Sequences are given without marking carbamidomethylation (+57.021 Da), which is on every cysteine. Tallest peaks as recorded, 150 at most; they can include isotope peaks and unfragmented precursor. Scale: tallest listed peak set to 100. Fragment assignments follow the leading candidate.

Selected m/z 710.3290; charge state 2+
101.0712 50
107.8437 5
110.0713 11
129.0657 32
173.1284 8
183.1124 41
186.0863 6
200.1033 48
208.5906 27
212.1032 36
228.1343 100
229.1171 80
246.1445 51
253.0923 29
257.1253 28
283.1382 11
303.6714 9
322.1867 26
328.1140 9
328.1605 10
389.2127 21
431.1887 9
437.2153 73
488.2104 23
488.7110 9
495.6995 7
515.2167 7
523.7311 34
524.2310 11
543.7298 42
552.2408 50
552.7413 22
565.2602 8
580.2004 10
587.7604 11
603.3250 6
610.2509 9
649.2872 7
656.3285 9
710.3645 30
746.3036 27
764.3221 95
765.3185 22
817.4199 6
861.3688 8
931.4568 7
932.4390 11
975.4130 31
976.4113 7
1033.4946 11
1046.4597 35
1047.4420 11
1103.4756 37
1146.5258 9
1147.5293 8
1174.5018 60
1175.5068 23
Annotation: immonium Q (101.0712) | immonium H (110.0713) | internal-AG (129.0657) | internal-NA (186.0863) | internal-AQ (200.1033) | internal-PN (212.1032) | y(2)-18 (228.1343) | y(2)-17 (229.1171) | y(2) (246.1445) | internal-HD (253.0923) | internal-GAQ (257.1253) | internal-PNA (283.1382) | b(3) (322.1867) | internal-DPD (328.1140) | internal-AGAQ (328.1605) | b(8)^2 (431.1887) | b(4) (437.2153) | b(9)^2 (488.2104) | b(9)^2 isotope (488.7110) | b(10)-17^2 (515.2167) | b(10)^2 (523.7311) | b(10)^2 isotope (524.2310) | b(11)-17^2 (543.7298) | b(11)^2 (552.2408) | b(11)^2 isotope (552.7413) | b(12)^2 (587.7604) | b(6) (649.2872) | y(7) (656.3285) | b(7)-18 (746.3036) | b(7) (764.3221) | b(7) isotope (765.3185) | b(8) (861.3688) | b(9) (975.4130) | b(9) isotope (976.4113) | b(10) (1046.4597) | b(11) (1103.4756) | b(12) (1174.5018) | b(12) isotope (1175.5068)
Candidate sequences:
1. LAHDPDDPNAGAQV | 0.99
Mods: none | Chemical formula: C59H90N18O23 | Matched intensity: 83% | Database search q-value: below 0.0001 | Observed mass: 1418.643 Da | Order taken from the database: L1-H3, P5-D6, Q13-V14

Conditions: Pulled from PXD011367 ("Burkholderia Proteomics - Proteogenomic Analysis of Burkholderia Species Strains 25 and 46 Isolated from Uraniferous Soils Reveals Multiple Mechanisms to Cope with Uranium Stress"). The sample derives from Burkholderia sp. H5.7(2011). Sample conditions: strain: SRS-46; genome: SAMN08567954; material: cells; treatment: untreated (no uranium); dose: 0 µM uranium; time: 1 day; medium: 4 M medium with 0.04% yeast extract. The digesting enzyme was trypsin. The experiment used Q Exactive as its mass spectrometer.